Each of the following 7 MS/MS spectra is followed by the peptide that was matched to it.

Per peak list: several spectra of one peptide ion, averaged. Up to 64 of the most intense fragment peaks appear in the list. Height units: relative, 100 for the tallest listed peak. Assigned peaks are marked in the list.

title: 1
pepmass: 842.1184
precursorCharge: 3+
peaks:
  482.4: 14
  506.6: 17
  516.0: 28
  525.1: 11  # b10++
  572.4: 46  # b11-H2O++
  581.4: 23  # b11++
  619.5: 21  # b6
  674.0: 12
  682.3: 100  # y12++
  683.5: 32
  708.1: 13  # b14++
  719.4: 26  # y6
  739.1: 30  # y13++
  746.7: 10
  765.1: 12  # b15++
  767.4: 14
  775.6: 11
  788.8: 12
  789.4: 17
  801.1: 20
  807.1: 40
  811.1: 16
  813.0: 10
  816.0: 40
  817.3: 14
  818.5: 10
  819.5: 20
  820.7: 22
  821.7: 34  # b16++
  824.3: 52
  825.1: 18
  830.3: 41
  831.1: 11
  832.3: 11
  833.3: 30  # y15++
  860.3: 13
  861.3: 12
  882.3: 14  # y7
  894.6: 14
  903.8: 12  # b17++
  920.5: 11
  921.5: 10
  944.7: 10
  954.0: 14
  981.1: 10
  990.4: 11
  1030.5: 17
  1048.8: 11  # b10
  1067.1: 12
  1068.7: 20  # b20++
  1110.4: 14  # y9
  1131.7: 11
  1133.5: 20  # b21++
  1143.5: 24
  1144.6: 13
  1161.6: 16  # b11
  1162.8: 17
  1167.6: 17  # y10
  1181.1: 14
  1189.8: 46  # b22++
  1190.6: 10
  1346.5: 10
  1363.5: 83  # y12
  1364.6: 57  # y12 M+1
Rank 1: GHVVLIQITSLPVGNNYSNEELK
Estimated probability: 0.99
Also possible: nothing close
Chemical formula: C112H182N30O36; Share of listed intensity explained: 48%; Bonds covered: 12 of 22; Organism: Schizosaccharomyces pombe; Residues whose order the peaks leave open: G1-I6, Q7-I8, T9-S10, P12-V13, S18-E20

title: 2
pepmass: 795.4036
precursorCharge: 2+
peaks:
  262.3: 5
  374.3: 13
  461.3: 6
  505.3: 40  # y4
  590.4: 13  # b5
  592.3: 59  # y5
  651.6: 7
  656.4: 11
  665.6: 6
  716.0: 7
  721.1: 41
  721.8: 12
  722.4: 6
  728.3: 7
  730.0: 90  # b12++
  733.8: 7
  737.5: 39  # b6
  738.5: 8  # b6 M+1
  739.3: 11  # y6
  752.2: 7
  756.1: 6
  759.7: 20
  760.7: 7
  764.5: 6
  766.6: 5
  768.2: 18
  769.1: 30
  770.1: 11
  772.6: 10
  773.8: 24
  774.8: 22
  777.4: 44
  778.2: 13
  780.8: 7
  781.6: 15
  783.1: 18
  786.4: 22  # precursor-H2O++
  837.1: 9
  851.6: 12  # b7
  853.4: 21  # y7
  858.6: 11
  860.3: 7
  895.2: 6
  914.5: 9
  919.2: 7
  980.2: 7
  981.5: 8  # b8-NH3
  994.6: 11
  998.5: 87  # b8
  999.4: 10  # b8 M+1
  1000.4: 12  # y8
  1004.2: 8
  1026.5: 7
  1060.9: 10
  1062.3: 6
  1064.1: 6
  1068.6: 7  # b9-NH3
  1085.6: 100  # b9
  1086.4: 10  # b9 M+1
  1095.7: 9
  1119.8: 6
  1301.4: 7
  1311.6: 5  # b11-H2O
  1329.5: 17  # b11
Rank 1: HLPELFNFSPFEL
Estimated probability: 0.99
Also possible: nothing close
Chemical formula: C78H108N16O20; Share of listed intensity explained: 53%; Bonds covered: 7 of 12; Organism: Schizosaccharomyces pombe; Residues whose order the peaks leave open: H1-L5, P10-F11

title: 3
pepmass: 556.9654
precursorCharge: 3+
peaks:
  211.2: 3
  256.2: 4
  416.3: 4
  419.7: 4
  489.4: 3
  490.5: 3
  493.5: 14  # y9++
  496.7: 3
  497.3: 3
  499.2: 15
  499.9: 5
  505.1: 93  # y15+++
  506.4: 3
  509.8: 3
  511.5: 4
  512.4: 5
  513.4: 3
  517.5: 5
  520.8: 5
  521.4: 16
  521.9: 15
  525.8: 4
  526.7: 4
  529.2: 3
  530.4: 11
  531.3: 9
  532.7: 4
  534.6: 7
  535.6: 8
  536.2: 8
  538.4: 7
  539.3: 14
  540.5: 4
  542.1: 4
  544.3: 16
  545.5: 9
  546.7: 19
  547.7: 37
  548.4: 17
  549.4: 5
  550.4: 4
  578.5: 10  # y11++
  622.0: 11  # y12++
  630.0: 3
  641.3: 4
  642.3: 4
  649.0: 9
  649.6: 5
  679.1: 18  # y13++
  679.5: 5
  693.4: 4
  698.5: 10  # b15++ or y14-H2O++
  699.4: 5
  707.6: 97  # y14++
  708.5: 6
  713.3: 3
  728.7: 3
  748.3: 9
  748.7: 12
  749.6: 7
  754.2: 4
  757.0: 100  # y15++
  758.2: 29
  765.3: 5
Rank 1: GVVGNSGLFHAVDAAVR
Estimated probability: 0.99
Also possible: nothing close
Chemical formula: C73H117N23O22; Share of listed intensity explained: 46%; Bonds covered: 6 of 16; Organism: Schizosaccharomyces pombe; Residues whose order the peaks leave open: G1-V2, G7-L8, F9-R17

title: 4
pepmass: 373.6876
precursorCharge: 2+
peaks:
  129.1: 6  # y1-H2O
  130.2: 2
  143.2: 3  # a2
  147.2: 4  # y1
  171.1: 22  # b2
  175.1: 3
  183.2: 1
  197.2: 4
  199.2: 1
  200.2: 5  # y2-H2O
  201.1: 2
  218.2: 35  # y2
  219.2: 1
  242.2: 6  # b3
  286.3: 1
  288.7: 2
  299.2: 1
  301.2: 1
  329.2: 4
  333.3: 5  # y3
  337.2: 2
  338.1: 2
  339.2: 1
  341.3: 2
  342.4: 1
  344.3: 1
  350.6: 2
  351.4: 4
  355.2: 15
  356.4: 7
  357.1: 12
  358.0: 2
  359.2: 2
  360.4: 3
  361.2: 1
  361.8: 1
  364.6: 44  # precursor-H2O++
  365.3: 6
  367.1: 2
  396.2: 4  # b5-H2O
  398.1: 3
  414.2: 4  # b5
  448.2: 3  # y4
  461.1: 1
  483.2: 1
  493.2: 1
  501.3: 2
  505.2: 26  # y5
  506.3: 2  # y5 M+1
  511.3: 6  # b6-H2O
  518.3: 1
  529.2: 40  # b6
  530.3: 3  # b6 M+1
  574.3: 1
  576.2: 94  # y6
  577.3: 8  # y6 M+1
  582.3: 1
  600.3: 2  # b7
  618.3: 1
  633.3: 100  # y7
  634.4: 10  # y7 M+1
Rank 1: IGAGDDAK
Estimated probability: 0.99
Also possible: nothing close
Chemical formula: C30H51N9O13; Share of listed intensity explained: 81%; Bonds covered: 7 of 7; Residues whose order the peaks leave open: none

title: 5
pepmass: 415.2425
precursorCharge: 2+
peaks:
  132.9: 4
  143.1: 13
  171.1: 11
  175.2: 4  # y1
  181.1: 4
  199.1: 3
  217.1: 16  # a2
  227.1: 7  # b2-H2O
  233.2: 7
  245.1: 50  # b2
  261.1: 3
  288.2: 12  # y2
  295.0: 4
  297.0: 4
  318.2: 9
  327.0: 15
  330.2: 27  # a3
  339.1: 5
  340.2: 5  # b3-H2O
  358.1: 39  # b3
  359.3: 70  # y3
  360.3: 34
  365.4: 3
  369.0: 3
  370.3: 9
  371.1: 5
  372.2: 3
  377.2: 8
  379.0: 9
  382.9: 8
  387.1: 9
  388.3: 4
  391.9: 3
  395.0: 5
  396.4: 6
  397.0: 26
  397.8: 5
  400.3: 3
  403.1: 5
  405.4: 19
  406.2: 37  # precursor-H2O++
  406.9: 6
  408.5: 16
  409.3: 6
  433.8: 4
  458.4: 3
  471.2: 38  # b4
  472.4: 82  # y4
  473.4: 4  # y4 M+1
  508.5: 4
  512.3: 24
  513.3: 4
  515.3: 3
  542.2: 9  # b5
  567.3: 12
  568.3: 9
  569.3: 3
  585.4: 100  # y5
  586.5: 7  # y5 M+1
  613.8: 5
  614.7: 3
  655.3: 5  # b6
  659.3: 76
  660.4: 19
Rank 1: DELLALR
Estimated probability: 0.98
Also possible: nothing close
Chemical formula: C36H64N10O12; Share of listed intensity explained: 53%; Bonds covered: 5 of 6; Organism: Schizosaccharomyces pombe; Residues whose order the peaks leave open: D1-E2

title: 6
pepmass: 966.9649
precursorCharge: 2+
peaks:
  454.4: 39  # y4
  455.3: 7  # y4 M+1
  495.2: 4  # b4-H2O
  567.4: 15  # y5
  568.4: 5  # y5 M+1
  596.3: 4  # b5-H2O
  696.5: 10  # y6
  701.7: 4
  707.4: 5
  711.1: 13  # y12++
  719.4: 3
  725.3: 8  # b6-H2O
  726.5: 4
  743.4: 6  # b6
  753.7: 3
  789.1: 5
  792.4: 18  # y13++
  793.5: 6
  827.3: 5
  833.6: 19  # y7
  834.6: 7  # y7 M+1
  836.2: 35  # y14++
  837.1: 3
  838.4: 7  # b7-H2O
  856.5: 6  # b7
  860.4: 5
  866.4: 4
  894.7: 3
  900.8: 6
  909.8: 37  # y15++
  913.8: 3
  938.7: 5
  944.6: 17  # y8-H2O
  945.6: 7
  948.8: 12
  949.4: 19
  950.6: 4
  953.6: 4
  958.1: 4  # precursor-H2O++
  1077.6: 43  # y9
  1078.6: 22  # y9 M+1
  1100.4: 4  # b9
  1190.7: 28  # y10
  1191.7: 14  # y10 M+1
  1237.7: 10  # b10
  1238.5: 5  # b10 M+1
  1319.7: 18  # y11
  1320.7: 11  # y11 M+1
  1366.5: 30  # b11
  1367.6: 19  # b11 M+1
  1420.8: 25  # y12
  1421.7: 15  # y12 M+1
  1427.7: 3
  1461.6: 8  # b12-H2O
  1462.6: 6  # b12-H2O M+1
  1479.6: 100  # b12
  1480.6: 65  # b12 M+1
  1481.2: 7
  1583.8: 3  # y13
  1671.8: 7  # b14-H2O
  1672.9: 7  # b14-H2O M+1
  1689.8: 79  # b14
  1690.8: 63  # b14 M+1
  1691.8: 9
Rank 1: DFSYTEIDEHEIPIPK
Estimated probability: 0.99
Also possible: nothing close
Chemical formula: C88H129N19O30; Share of listed intensity explained: 87%; Bonds covered: 12 of 15; Organism: Schizosaccharomyces pombe; Residues whose order the peaks leave open: D8-E9, P13-I14, P15-K16

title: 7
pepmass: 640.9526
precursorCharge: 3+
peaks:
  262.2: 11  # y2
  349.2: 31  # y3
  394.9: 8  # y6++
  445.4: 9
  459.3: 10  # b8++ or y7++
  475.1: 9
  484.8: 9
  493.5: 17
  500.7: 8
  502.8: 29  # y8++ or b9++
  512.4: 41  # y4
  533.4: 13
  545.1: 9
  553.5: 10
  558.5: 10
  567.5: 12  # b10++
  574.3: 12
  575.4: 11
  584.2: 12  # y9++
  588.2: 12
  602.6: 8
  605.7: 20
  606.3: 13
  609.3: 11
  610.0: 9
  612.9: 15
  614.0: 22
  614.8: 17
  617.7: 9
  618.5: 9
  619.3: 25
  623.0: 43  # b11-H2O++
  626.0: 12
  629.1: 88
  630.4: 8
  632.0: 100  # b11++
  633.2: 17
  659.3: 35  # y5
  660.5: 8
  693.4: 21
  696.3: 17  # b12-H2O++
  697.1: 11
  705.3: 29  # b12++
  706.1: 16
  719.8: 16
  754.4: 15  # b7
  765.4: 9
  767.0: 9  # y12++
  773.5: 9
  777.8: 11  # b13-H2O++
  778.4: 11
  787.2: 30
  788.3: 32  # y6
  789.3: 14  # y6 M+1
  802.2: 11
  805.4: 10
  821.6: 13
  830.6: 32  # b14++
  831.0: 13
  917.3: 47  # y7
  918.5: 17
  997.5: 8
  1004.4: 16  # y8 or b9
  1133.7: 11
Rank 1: GFIAHDLYSEEM(+15.99)YSSR
Estimated probability: 0.99
Also possible: nothing close
Chemical formula: C84H121N21O29S; Share of listed intensity explained: 47%; Bonds covered: 8 of 15; Organism: Schizosaccharomyces pombe; Residues whose order the peaks leave open: G1-A4, H5-L7, Y8-S9, S15-R16

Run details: The sample under study is from Schizosaccharomyces pombe. The fragments were produced by CID. Fragment m/z values are accurate only to about 0.5.